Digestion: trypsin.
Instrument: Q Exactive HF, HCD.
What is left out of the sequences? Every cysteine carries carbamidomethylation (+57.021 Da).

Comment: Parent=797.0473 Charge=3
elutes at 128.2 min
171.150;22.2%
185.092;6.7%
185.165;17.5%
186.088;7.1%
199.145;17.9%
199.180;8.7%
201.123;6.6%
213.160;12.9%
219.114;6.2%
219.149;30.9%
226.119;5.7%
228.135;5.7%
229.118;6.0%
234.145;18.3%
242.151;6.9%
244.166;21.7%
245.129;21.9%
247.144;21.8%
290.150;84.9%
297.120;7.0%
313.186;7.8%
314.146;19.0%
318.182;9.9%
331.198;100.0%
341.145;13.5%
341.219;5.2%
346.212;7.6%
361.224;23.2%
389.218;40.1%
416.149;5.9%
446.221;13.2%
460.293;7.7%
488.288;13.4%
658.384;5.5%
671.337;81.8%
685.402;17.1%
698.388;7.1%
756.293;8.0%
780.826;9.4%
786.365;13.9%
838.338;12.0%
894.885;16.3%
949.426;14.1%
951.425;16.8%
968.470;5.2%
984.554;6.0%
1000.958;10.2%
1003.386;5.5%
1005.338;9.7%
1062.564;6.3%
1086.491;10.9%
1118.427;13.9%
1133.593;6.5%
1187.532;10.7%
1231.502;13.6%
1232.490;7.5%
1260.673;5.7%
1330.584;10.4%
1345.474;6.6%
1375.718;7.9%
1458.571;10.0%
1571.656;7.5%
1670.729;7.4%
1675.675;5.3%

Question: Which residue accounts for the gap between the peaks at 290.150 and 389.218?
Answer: The step is 99.068; valine (V) has residue mass 99.068 and matches it.

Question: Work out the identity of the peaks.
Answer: 234.145 (y2 +SK) | 331.198 (y3 +P) | 446.221 (y4 +D) | 671.337 (y6 +PQ) | 786.365 (y7 +D) | 949.426 (y8 +Y) | 1086.491 (y9 +H) | 1187.532 (y10 +T) | 780.826 (y13++ +DEE) | 1675.675 (y14 +D) | 838.338 (y14++) | 894.885 (y15++ +L) | 951.425 (y16++ +I) | 1000.958 (y17++ +V) | 290.150 (b3 +AAF) | 389.218 (b4 +V) | 488.288 (b5 +V) | 313.186 (y3-H2O) | 361.224 (a4) | 460.293 (a5) | 171.150 (VV-CO internal) | 185.092 (PS internal) | 185.165 (VI-CO internal) | 199.145 (VV internal) | 201.123 (LD-CO internal) | 213.160 (VI internal) | 219.114 (AF internal) | 219.149 (FV-CO internal) | 226.119 (PQ internal) | 229.118 (LD internal) | 247.144 (FV internal) | 318.182 (AFV internal) | 341.145 (DPQ internal) | 346.212 (FVV internal)

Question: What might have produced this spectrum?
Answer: AAFVVILDDEETHYDPQDPSK - near certain

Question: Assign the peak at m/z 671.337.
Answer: m/z 671.337 represents y6, namely the last 6 residues (PQDPSK), charge 1+.

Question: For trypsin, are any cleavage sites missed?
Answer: It has none.